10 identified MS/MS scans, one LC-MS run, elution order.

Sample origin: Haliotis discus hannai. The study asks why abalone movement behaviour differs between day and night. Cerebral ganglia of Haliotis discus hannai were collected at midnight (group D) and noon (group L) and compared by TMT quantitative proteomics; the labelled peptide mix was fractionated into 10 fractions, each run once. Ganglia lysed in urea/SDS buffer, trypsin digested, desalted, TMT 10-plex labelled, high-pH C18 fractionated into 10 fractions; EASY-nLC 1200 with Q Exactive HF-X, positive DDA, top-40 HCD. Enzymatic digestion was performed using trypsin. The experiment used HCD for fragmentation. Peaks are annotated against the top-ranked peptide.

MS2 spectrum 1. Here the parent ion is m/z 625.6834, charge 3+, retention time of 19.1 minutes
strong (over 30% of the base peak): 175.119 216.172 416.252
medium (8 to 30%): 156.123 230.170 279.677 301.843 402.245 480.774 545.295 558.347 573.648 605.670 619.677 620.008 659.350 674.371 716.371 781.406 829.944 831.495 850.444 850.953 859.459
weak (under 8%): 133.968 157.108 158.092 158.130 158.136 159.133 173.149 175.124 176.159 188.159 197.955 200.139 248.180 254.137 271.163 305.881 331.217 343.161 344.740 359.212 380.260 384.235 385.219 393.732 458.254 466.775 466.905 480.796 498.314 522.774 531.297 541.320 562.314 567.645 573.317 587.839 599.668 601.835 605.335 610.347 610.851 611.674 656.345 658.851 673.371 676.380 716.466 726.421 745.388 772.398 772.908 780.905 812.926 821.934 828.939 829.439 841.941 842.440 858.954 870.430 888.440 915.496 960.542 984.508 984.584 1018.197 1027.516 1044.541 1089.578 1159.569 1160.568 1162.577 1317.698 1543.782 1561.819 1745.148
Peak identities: 175.12: y1 | 331.22: y2 | 558.35: y4 | 279.68: y4^2 | 673.37: y5 | 393.73: y6^2 | 915.50: y7 | 458.25: y7^2 | 1044.54: y8 | 522.77: y8^2 | 1159.57: y9 | 359.21: b1 | 716.47: b2 | 831.50: b3 | 416.25: b3^2 | 960.54: b4 | 480.77: b4^2 | 1089.58: b5 | 545.30: b5^2 | 601.84: b6^2 | 1317.70: b7 | 659.35: b7^2 | 716.37: b8^2 | 772.91: b9^2 | 850.95: b10^2 | 157.11: y1-H2O | 158.09: y1-NH3 | 541.32: y4-NH3 | 271.16: y4-NH3^2 | 656.35: y5-NH3 | 385.22: y6-NH3^2 | 1027.52: y8-NH3 | 842.44: b10-NH3^2 | 619.68: precursor-H2O^3 | 620.01: precursor-NH3^3 | 343.16: IDN internal | 384.24: NIR internal | 230.17: intact tag | 1160.57: y9 13C
Best hit: [TMT6plex]-EK[TMT6plex]DEEIDNIRR - 0.99
Monoisotopic mass: 1874.0263 Da
Intensity explained: 56%

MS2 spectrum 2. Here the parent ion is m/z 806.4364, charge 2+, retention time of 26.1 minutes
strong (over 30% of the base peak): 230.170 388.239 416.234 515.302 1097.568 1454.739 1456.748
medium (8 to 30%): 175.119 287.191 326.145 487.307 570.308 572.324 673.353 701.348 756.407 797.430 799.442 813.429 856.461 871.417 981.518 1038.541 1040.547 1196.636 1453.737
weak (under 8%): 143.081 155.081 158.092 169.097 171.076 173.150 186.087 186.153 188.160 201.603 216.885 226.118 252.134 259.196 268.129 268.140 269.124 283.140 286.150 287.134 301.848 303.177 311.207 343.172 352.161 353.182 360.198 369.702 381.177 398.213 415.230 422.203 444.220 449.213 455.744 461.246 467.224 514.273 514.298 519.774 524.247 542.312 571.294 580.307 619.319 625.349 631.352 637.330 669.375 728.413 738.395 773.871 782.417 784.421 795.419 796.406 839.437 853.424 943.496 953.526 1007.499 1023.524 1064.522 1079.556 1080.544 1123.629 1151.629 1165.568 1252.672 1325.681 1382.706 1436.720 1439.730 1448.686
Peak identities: 175.12: y1 | 303.18: y2 | 360.20: y3 | 461.25: y4 | 631.35: y6 | 799.44: y8 | 856.46: y9 | 943.50: y10 | 1040.55: y11 | 1097.57: y12 | 1196.64: y13 | 1325.68: y14 | 287.19: b1 | 416.23: b2 | 515.30: b3 | 572.32: b4 | 669.38: b5 | 756.41: b6 | 813.43: b7 | 981.52: b9 | 1038.54: b10 | 1151.63: b11 | 1252.67: b12 | 158.09: y1-NH3 | 286.15: y2-NH3 | 343.17: y3-NH3 | 444.22: y4-NH3 | 782.42: y8-NH3 | 839.44: y9-NH3 | 1023.52: y11-NH3 | 1079.56: y12-H2O | 1080.54: y12-NH3 | 738.40: b6-H2O | 795.42: b7-H2O | 259.20: a1 | 388.24: a2 | 487.31: a3 | 728.41: a6 | 953.53: a9 | 1123.63: a11 | 797.43: precursor-H2O^2 | 155.08: GP internal | 169.10: PA internal | 186.09: GQ internal | 226.12: GPA internal | 269.12: TGQ-H2O internal | 283.14: GPAG internal | 287.13: TGQ internal | 467.22: PSGPAG internal | 230.17: intact tag
Best hit: [TMT6plex]-GEVGPSGPAGLTGQR - 0.99
Monoisotopic mass: 1610.8579 Da
Intensity explained: 68%

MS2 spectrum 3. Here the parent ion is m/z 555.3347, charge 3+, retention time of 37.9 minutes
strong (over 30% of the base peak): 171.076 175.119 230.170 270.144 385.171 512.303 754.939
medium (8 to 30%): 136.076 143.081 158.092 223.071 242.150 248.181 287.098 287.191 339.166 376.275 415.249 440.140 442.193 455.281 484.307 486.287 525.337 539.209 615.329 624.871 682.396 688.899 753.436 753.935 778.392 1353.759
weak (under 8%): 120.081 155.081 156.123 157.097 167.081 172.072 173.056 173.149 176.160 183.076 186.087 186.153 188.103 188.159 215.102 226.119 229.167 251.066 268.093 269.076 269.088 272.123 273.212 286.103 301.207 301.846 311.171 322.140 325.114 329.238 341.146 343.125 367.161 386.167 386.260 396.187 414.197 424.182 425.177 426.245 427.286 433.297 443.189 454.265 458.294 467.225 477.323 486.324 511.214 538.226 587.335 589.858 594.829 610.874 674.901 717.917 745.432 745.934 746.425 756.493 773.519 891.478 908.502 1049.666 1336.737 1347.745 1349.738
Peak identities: 175.12: y1 | 773.52: y4 | 1049.67: y6 | 525.34: y6^2 | 589.86: y7^2 | 682.40: y9^2 | 301.21: b1 | 415.25: b2 | 486.29: b3 | 615.33: b4 | 778.39: b5 | 891.48: b6 | 624.87: b7^2 | 688.90: b8^2 | 158.09: y1-NH3 | 756.49: y4-NH3 | 273.21: a1 | 458.29: a3 | 587.34: a4 | 136.08: imm Y | 230.17: intact tag
Best hit: [TMT6plex]-ANAEYLK[TMT6plex]QIR - 0.99
Monoisotopic mass: 1662.9823 Da
Intensity explained: 25%

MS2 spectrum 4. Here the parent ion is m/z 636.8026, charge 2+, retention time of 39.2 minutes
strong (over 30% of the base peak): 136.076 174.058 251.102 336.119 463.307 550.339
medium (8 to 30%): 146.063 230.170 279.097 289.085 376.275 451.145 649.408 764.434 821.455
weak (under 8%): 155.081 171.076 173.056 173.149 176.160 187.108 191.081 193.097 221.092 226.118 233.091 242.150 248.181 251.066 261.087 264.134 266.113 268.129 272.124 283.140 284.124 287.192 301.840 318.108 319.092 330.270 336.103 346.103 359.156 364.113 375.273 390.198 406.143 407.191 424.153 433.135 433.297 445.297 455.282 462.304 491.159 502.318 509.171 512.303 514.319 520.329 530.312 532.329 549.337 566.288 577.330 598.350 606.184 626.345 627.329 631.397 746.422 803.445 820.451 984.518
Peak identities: 376.28: y1 | 463.31: y2 | 550.34: y3 | 649.41: y4 | 764.43: y5 | 821.46: y6 | 984.52: y7 | 174.06: b1 | 289.09: b2 | 509.17: b4 | 445.30: y2-H2O | 532.33: y3-H2O | 631.40: y4-H2O | 746.42: y5-H2O | 803.45: y6-H2O | 491.16: b4-H2O | 606.18: b5-H2O | 146.06: a1 | 261.09: a2 | 424.15: a3 | 173.06: GD internal | 187.11: VS internal | 193.10: YG-CO internal | 221.09: YG internal | 251.10: DY-CO internal | 272.12: GDV internal | 279.10: DY internal | 336.12: DYG internal | 359.16: GDVS internal | 451.15: DYGD internal | 136.08: imm Y | 230.17: intact tag
Best hit: [Acetyl]-MDYGDVSSK[TMT6plex] - 0.99
Monoisotopic mass: 1271.5907 Da
Intensity explained: 88%

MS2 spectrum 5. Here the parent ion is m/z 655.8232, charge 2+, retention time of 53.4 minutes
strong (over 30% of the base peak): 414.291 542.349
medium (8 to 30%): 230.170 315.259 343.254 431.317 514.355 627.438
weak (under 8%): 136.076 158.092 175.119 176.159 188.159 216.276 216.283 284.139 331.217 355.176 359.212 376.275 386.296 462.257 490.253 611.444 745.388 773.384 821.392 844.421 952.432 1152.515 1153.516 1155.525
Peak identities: 175.12: y1 | 821.39: y6 | 952.43: y7 | 359.21: b1 | 490.25: b2 | 773.38: b4 | 844.42: b5 | 158.09: y1-NH3 | 331.22: a1 | 462.26: a2 | 745.39: a4 | 136.08: imm Y | 230.17: intact tag
Best hit: [TMT6plex]-EMPWAYER - 0.90
Monoisotopic mass: 1309.6328 Da
Intensity explained: 19%

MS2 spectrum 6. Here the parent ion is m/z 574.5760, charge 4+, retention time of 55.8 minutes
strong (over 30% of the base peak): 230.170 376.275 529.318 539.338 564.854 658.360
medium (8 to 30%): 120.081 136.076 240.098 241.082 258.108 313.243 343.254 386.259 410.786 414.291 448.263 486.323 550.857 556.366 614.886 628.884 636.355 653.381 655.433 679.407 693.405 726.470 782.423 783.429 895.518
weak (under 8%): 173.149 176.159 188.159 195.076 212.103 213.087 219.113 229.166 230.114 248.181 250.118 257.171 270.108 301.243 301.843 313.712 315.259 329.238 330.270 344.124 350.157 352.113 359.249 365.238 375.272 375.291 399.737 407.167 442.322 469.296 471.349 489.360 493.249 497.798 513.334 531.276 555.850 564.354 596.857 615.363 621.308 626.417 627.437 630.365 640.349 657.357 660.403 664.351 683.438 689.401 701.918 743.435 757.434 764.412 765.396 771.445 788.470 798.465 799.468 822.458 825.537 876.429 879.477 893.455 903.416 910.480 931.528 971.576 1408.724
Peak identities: 376.28: y1 | 539.34: y2 | 653.38: y3 | 782.42: y4 | 910.48: y5 | 343.25: b1 | 414.29: b2 | 529.32: b3 | 658.36: b4 | 771.45: b5 | 564.85: b6^2 | 628.88: b7^2 | 693.41: b8^2 | 757.43: b9^2 | 359.25: y1-NH3 | 636.36: y3-NH3 | 764.41: y4-H2O | 765.40: y4-NH3 | 893.46: y5-NH3 | 640.35: b4-H2O | 555.85: b6-H2O^2 | 315.26: a1 | 630.37: a4 | 230.11: QE-CO internal | 240.10: QE-H2O internal | 258.11: QE internal | 471.35: LK[TMT6plex] internal | 486.32: K[TMT6plex]Q internal | 615.36: K[TMT6plex]QE internal | 136.08: imm Y | 230.17: intact tag
Best hit: [TMT6plex]-LADELK[TMT6plex]QEQENYK[TMT6plex] - 0.99
Monoisotopic mass: 2294.2727 Da
Intensity explained: 57%

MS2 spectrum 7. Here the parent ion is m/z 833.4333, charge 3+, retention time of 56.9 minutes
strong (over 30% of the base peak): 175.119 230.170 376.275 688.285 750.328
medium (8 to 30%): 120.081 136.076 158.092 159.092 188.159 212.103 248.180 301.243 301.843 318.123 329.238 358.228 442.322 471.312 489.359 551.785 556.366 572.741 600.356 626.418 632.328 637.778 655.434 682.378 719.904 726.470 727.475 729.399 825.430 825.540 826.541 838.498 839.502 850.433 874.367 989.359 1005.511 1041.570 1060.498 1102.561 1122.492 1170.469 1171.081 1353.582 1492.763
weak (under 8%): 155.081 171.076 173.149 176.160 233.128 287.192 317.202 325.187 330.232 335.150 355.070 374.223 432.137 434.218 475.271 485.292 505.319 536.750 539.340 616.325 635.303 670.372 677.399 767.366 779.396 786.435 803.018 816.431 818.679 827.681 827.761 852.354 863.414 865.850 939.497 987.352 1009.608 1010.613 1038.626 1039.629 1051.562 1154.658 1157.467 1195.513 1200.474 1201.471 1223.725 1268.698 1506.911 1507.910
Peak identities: 175.12: y1 | 1041.57: y6 | 1154.66: y7 | 1268.70: y8 | 670.37: y9^2 | 719.90: y10^2 | 358.23: b1 | 471.31: b2 | 600.36: b3 | 729.40: b4 | 816.43: b5 | 1060.50: b7 | 158.09: y1-NH3 | 330.23: a1 | 827.76: precursor-NH3^3 | 136.08: imm Y | 230.17: intact tag
Best hit: [TMT6plex]-QIEESEDVANLTMNK[TMT6plex]YR - 0.90
Monoisotopic mass: 2497.2888 Da
Intensity explained: 26%

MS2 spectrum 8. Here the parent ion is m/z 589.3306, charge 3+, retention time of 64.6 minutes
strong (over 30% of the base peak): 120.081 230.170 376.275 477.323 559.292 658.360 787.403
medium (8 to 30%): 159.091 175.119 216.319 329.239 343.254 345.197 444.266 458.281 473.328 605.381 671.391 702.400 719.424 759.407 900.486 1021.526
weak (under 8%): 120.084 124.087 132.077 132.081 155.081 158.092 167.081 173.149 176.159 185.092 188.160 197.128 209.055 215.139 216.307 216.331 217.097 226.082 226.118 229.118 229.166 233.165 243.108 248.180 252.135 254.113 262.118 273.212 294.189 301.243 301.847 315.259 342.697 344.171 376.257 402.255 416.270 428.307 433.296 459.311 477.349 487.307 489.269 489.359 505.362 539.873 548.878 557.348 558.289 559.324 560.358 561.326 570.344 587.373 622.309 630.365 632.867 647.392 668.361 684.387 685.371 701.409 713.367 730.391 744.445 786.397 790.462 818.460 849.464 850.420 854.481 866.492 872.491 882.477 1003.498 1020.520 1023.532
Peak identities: 376.28: y1 | 477.32: y2 | 605.38: y3 | 719.42: y4 | 866.49: y5 | 345.20: b1 | 444.27: b2 | 559.29: b3 | 658.36: b4 | 787.40: b5 | 900.49: b6 | 459.31: y2-H2O | 587.37: y3-H2O | 294.19: y3-H2O^2 | 701.41: y4-H2O | 702.40: y4-NH3 | 849.46: y5-NH3 | 882.48: b6-H2O | 416.27: a2 | 630.37: a4 | 759.41: a5 | 872.49: a6 | 229.12: VE internal | 243.11: NQ internal | 262.12: FN internal | 489.27: VELF internal | 120.08: imm F | 230.17: intact tag
Best hit: [TMT6plex]-DVDVELFNQTK[TMT6plex] - 0.99
Monoisotopic mass: 1764.9664 Da
Intensity explained: 67%

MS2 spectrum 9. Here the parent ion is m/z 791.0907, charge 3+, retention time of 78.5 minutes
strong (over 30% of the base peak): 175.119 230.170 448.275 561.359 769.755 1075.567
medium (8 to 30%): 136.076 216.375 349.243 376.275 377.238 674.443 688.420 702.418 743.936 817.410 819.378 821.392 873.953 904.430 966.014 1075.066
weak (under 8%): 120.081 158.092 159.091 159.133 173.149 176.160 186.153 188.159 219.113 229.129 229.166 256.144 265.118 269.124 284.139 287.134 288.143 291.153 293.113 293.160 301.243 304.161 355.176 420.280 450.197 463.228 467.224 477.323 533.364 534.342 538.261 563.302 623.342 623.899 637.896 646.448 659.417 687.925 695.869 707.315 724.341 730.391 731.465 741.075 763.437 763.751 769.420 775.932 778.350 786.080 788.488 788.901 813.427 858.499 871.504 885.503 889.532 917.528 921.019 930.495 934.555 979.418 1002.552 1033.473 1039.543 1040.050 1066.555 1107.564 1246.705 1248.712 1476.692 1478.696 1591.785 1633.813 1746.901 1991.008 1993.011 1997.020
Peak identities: 175.12: y1 | 304.16: y2 | 467.22: y3 | 538.26: y4 | 724.34: y5 | 821.39: y6 | 377.24: b1 | 448.28: b2 | 561.36: b3 | 674.44: b4 | 731.47: b5 | 788.49: b6 | 917.53: b7 | 637.90: b8^2 | 702.42: b9^2 | 775.93: b10^2 | 158.09: y1-NH3 | 287.13: y2-NH3 | 450.20: y3-NH3 | 707.32: y5-NH3 | 904.43: y7-CH4SO | 1033.47: y8-CH4SO | 1633.81: y12-CH4SO | 1746.90: y13-CH4SO | 349.24: a1 | 420.28: a2 | 533.36: a3 | 646.45: a4 | 889.53: a7 | 769.76: precursor-CH4SO^3 | 355.18: PWA internal | 120.08: imm F | 136.08: imm Y | 159.09: imm W | 230.17: intact tag
Best hit: [TMT6plex]-FAILGGEK[TMT6plex]EM[Oxidation]PWAYER - 0.99
Monoisotopic mass: 2370.2448 Da
Intensity explained: 60%

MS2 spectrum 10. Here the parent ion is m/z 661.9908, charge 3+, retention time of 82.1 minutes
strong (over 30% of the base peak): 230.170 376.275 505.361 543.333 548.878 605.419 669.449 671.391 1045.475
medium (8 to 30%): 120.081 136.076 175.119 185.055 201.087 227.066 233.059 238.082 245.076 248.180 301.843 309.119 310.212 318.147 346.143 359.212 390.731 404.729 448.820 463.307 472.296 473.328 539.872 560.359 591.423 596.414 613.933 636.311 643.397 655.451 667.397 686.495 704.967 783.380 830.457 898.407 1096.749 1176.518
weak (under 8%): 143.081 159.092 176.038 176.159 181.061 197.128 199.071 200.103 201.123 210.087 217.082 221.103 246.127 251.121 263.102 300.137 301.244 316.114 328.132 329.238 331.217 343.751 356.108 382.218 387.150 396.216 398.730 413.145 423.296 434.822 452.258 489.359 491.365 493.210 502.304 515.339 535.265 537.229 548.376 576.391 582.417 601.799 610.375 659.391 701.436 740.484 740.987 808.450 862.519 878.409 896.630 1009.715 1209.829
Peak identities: 175.12: y1 | 535.27: y4 | 636.31: y5 | 783.38: y6 | 898.41: y7 | 1045.48: y8 | 1176.52: y9 | 359.21: b1 | 472.30: b2 | 543.33: b3 | 671.39: b4 | 808.45: b5 | 404.73: b5^2 | 396.22: b5-NH3^2 | 331.22: a1 | 515.34: a3 | 643.40: a4 | 120.08: imm F | 230.17: intact tag
Best hit: [TMT6plex]-ELAQHMFDFTC[Carbamidomethyl]LSR - 0.99
Monoisotopic mass: 1982.9545 Da
Intensity explained: 32%